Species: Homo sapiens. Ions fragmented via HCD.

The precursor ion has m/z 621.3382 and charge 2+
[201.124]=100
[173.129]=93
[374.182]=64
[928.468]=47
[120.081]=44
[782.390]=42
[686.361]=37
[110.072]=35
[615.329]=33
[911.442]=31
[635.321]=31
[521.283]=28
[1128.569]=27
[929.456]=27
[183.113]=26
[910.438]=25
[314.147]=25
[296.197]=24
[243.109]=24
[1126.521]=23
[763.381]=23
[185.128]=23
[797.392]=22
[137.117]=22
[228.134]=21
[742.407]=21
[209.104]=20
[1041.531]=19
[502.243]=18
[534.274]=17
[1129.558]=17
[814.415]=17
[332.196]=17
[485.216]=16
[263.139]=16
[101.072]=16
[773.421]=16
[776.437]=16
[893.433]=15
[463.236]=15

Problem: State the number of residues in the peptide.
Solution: Length: 11 residues.

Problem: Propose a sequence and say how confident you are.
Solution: ISINQALQHAF
Assignment confidence: 99%
Lower-ranked matches: none in contention

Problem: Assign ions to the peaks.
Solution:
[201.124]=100 b(2)+
[173.129]=93 a(2)+
[374.182]=64 y(3)+
[928.468]=47 y(8)+
[120.081]=44 F immonium
[782.390]=42 unassigned
[686.361]=37 y(6)+
[110.072]=35 H immonium
[615.329]=33 y(5)+
[911.442]=31 y(8)-NH3+
[635.321]=31 unassigned
[521.283]=28 y(9)++
[1128.569]=27 y(10)+
[929.456]=27 unassigned
[183.113]=26 b(2)-H2O+
[910.438]=25 unassigned
[314.147]=25 internal NQA
[296.197]=24 b(3)-H2O+
[243.109]=24 internal NQ
[1126.521]=23 unassigned
[763.381]=23 unassigned
[185.128]=23 internal AL
[797.392]=22 y(7)-NH3+
[137.117]=22 unassigned
[228.134]=21 internal IN
[742.407]=21 unassigned
[209.104]=20 internal HA
[1041.531]=19 y(9)+
[502.243]=18 y(4)+
[534.274]=17 unassigned
[1129.558]=17 unassigned
[814.415]=17 y(7)+
[332.196]=17 unassigned
[485.216]=16 y(4)-NH3+
[263.139]=16 unassigned
[101.072]=16 Q immonium
[773.421]=16 unassigned
[776.437]=16 unassigned
[893.433]=15 unassigned
[463.236]=15 unassigned

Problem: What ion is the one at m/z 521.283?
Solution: m/z 521.283 is identified as y(9)++, representing the last 9 residues (INQALQHAF), charge 2+.